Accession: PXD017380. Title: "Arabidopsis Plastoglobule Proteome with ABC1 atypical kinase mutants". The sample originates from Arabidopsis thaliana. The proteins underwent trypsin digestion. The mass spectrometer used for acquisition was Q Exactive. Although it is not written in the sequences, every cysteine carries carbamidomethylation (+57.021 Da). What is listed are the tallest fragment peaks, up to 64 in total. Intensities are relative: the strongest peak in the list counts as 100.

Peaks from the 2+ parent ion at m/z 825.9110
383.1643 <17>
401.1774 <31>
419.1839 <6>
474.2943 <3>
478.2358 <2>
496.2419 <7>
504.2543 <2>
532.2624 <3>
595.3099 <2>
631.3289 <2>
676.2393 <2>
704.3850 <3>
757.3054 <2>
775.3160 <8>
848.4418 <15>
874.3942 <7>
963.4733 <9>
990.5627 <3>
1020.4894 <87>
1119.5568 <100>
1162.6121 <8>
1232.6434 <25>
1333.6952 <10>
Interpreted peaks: 474.2943 -> y4+, 704.3850 -> y6+, 848.4418 -> y8+, 963.4733 -> y9+, 1020.4894 -> y10+, 1119.5568 -> y11+, 1232.6434 -> y12+, 1333.6952 -> y13+, 419.1839 -> b4+, 532.2624 -> b5+, 631.3289 -> b6+
Peptide candidates:
* DTTTIVGDGSTEEVVK: 99%
Modifications: none | Precursor error: +4.8 ppm | Explained intensity: 74% | Bonds covered: 8 of 15 | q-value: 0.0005 | Precursor neutral mass: 1649.807 Da